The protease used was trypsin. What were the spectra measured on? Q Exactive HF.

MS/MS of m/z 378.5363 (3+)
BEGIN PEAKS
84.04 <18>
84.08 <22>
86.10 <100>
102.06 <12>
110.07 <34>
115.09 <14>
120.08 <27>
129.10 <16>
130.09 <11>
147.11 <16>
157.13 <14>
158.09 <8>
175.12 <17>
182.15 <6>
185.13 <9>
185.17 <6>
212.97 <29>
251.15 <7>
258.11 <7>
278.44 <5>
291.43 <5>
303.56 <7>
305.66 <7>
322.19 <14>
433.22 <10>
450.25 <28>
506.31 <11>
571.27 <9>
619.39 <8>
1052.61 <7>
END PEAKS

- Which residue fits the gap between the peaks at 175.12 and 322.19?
  Peak-to-peak difference 147.07; matches phenylalanine (F), residue mass 147.07.

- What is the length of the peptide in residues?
  9 residues long.

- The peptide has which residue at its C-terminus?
  Arginine, i.e. R.

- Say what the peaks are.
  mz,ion
84.04,immonium E-18
86.10,immonium L/I
102.06,immonium E
120.08,immonium F
157.13,a2
158.09,y1-17
175.12,y1
185.13,b2
258.11,int. EQ
322.19,y2
433.22,y3-17
450.25,y3
571.27,b5

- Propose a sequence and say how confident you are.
  1. LAEQELQFR (confidence 99%)

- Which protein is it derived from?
  MICOS complex subunit MIC60 (IMMT, F1MXX0), residues 501 to 509.

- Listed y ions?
  y1, y2 and y3.